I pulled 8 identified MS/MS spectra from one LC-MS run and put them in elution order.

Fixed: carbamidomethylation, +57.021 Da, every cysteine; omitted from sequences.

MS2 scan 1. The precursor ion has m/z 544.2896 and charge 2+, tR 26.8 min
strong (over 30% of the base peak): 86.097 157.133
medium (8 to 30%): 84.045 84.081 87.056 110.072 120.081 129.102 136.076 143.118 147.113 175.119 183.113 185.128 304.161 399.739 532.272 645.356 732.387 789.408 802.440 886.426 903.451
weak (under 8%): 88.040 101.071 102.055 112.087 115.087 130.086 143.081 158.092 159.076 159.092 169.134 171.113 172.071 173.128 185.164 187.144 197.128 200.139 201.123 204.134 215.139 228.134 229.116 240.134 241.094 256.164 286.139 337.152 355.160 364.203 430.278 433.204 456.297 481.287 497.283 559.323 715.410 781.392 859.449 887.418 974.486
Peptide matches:
  ALNGSIVEER - near certain
Molecular formula: C45H78N14O17; Matched intensity: 58%; Bonds covered: 8 of 9; Protein: Galactokinase (PTTT1_LOCUS21749, A0A8J9T2S8)
Fragment matches:
84.045 immonium E-18
86.097 immonium L/I
87.056 immonium N
102.055 immonium E
112.087 immonium R-17
157.133 a2
158.092 y1-17
172.071 int(NG)
173.128 int(SI-28)
175.119 y1
183.113 int(SI-18)
185.128 b2
200.139 int(LN-28)
201.123 int(SI)
228.134 int(LN)
229.116 int(VE)
304.161 y2
433.204 y3
532.272 y4
645.356 y5
732.387 y6
789.408 y7
886.426 y8-17
903.451 y8

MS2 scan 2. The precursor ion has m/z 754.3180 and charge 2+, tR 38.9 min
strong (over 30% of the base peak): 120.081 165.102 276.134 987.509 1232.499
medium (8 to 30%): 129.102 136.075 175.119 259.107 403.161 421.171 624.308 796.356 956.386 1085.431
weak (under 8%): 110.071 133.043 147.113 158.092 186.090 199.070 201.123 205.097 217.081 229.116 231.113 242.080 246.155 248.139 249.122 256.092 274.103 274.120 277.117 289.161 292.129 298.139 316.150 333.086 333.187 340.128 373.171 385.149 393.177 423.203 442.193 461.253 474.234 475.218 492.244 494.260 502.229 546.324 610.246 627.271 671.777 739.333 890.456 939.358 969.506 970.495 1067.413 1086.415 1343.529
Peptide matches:
  FQFECGDYQSAR - near certain
Molecular formula: C65H90N18O22S; Matched intensity: 62%; Bonds covered: 9 of 11; Protein: Uncharacterized protein (PTTT1_LOCUS39588, A0A8J9SF20)
Fragment matches:
120.081 immonium F
133.043 immonium C(cam)
136.075 immonium Y
158.092 y1-17
175.119 y1
246.155 y2
248.139 a2
249.122 int(FE-28)
259.107 b2-17
276.134 b2
277.117 int(FE)
333.086 int(CGD)
333.187 y3
423.203 b3
624.308 y5
671.777 y11-18^2
739.333 y6
796.356 y7
939.358 y8-17
956.386 y8
1067.413 y9-18
1085.431 y9
1232.499 y10
1343.529 y11-17
Probable co-eluting peptide: FGSEVPSAADNALTK/2 at m/z 753.88, with y1 147.113, b2 205.097, b3 292.129, b4 421.171, y5 546.324, y9 890.456, y10 987.509

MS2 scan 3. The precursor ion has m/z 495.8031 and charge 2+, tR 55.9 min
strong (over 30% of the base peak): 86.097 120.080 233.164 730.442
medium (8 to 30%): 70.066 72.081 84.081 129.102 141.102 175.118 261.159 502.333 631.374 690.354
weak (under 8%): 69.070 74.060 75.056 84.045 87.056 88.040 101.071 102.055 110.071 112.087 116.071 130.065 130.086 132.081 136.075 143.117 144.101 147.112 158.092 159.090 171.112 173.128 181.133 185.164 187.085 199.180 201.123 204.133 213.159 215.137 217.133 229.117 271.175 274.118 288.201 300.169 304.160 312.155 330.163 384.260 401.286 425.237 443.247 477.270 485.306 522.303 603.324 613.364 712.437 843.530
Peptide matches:
  FIVETLIR - near certain
Molecular formula: C47H79N11O12; Matched intensity: 77%; Bonds covered: 7 of 7; Protein: PDZ domain-containing protein (PTTT1_LOCUS6723, A0A8J9WZH8)
Fragment matches:
72.081 immonium V
74.060 immonium T
84.045 immonium E-18
86.097 immonium L/I
102.055 immonium E
112.087 immonium R-17
120.080 immonium F
158.092 y1-17
175.118 y1
185.164 int(IV-28)
201.123 int(VE-28)
213.159 int(IV)
215.137 int(TL)
229.117 int(VE)
233.164 a2
261.159 b2
271.175 y2-17
288.201 y2
312.155 int(VET-18)
330.163 int(VET)
384.260 y3-17
401.286 y3
443.247 int(IVET)
485.306 y4-17
502.333 y4
613.364 y5-18
631.374 y5
712.437 y6-18
730.442 y6
843.530 y7

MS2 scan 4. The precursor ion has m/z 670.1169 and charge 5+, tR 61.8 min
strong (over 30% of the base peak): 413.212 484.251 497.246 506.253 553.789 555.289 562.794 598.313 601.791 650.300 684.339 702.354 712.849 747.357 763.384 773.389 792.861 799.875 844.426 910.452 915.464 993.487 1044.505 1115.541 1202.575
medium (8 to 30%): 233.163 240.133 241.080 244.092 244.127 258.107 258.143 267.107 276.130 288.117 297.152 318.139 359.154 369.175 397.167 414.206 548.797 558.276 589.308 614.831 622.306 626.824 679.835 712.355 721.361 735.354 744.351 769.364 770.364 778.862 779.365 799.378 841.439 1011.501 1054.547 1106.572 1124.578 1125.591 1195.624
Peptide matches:
  IFDHHIFTLAGDGCFQEGVSAEAAAFAAHEK - near certain
Molecular formula: C150H216N40O46S; Matched intensity: 83%; Bonds covered: 22 of 30; Protein: Transketolase (PTTT1_LOCUS46362, A0A8J9SVE5)
Fragment matches:
233.163 a2
244.092 int(AGD)
244.127 int(GVS)
258.107 int(QE)
258.143 y2-18
267.107 int(HE)
288.117 int(SAE)
359.154 int(SAEA)
413.212 y3
414.206 y8-17^2
484.251 y4
497.246 b8-18^2
506.253 b8^2
553.789 b9-18^2
555.289 y5
558.276 y11^2
562.794 b9^2
589.308 b10-18^2
598.313 b10^2
601.791 y12^2
622.306 a5
626.824 b11^2
650.300 b5
679.835 y14^2
684.339 b12^2
702.354 y6
712.849 b13^2
735.354 y15-18^2
744.351 y15^2
763.384 b6
773.389 y7
792.861 b14^2
799.378 y16-18^2
799.875 y16-17^2
844.426 y8
910.452 b7
915.464 y9
993.487 b8-18
1011.501 b8
1044.505 y10
1106.572 b9-18
1115.541 y11
1124.578 b9
1125.591 b9 iso1
1195.624 b10
1202.575 y12

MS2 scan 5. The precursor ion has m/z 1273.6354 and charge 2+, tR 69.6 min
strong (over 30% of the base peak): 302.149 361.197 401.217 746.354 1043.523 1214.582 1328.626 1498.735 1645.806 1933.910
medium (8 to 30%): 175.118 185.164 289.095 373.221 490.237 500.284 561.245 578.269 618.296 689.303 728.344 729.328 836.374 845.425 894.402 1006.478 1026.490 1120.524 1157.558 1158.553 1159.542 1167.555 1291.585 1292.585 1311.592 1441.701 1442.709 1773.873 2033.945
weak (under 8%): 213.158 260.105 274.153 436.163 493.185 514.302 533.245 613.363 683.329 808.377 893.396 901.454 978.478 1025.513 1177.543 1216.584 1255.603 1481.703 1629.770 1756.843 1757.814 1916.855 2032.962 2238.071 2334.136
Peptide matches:
  VLPGFVCQFGINGNPTVQQEWR - near certain
Molecular formula: C115H172N32O32S; Matched intensity: 80%; Bonds covered: 17 of 21; Protein: peptidylprolyl isomerase (PTTT1_LOCUS21879, A0A8J9T5A8)
Fragment matches:
175.118 y1
185.164 a2
213.158 b2
260.105 int(VC)
289.095 int(CQ)
302.149 int(PGF)
361.197 y2
401.217 int(PGFV)
436.163 int(CQF)
490.237 y3
493.185 int(CQFG)
514.302 b5
561.245 int(PGFVC)
613.363 b6
618.296 y4
683.329 int(PTVQQE)
689.303 int(PGFVCQ)
728.344 y5-18
729.328 y5-17
746.354 y5
845.425 y6
901.454 b8
1025.513 y8-18
1026.490 y8-17
1043.523 y8
1157.558 y9
1158.553 y20-18^2
1167.555 y20^2
1214.582 y10
1311.592 y11-17
1328.626 y11
1441.701 y12
1442.709 y12 iso1
1481.703 y13-17
1498.735 y13
1645.806 y14
1756.843 y15-17
1773.873 y15
1916.855 y16-17
1933.910 y16
2032.962 y17
2334.136 y20

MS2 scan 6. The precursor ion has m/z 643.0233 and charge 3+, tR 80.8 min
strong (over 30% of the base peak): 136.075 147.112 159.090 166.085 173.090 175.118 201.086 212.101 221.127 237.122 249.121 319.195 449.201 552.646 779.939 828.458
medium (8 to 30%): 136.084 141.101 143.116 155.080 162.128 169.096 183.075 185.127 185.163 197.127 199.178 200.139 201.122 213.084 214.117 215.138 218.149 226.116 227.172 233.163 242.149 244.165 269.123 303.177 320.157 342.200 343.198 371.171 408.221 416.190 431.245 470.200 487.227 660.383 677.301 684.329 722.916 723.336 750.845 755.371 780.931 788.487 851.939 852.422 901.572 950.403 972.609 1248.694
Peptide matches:
  EAAPPNVFEALKEVLTAK - near certain
Molecular formula: C88H143N21O27; Matched intensity: 34%; Bonds covered: 11 of 17; Protein: NAD(P)-binding domain-containing protein (PHATRDRAFT_26382, B7FVE3)
Fragment matches:
147.112 y1
173.090 a2
183.075 b2-18
200.139 y2-18
201.086 b2
201.122 y2-17
218.149 y2
319.195 y3
342.200 int(EVL)
408.221 int(PPNV)
552.646 y15^3
660.383 y6
684.329 int(PPNVFE)
722.916 y13-17^2
779.939 y14^2
788.487 y7
828.458 y15^2
901.572 y8
972.609 y9
1248.694 y11

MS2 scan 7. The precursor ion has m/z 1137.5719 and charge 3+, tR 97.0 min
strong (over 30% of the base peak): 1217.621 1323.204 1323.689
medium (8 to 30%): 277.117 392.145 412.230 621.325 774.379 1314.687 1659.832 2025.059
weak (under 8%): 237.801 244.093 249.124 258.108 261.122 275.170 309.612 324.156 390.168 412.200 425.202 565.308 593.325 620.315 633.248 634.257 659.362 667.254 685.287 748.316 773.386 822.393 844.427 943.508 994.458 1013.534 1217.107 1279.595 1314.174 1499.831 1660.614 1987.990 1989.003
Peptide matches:
  SSTFEDVPPETPVPLTVDEIQSVVADFVHGAK - very likely
Molecular formula: C153H236N36O52; Matched intensity: 54%; Bonds covered: 9 of 31; Protein: NADH:flavin oxidoreductase/NADH oxidase N-terminal domain-containing protein (PHATRDRAFT_50914, B7FZJ4)
Fragment matches:
249.124 int(TF)
258.108 b3-18
275.170 y3
277.117 int(FE)
324.156 int(PPE)
392.145 int(FED)
412.230 y4
425.202 int(PPET)
565.308 y11^2
621.325 int(PPETPV)
667.254 b6
748.316 b7-18
773.386 y7
844.427 y8
943.508 y9
1217.621 y23-17^2
1314.174 y25-18^2
1314.687 y25-17^2
1323.204 y25^2
2025.059 y19

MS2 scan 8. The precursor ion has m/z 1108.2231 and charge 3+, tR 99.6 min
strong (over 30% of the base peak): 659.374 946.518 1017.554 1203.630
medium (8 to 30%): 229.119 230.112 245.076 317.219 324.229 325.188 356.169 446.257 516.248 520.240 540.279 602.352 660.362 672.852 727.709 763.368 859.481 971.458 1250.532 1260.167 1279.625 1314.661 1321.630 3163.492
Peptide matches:
  GATINTPSM(+15.99)LAVEDYIDALQWASSIGGVEGLK - very likely
Molecular formula: C146H232N36O50S; Matched intensity: 68%; Bonds covered: 9 of 31; Protein: phosphoserine transaminase (PTTT1_LOCUS269, A0A8J9WZU8)
Fragment matches:
229.119 int(VE)
230.112 b3
245.076 int(ED)
317.219 y3
325.188 b4-18
446.257 y4
516.248 int(PSM(+15.99)LA)
540.279 b6-18
602.352 y6
659.374 y7
859.481 y9
946.518 y10
1017.554 y11
1203.630 y12
1314.661 y13-17

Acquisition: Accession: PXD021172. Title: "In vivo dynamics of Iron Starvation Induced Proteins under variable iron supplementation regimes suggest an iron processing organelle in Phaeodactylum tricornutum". The sample material stems from Phaeodactylum tricornutum. Digested with trypsin. Mass spectrometer used: Q Exactive Plus.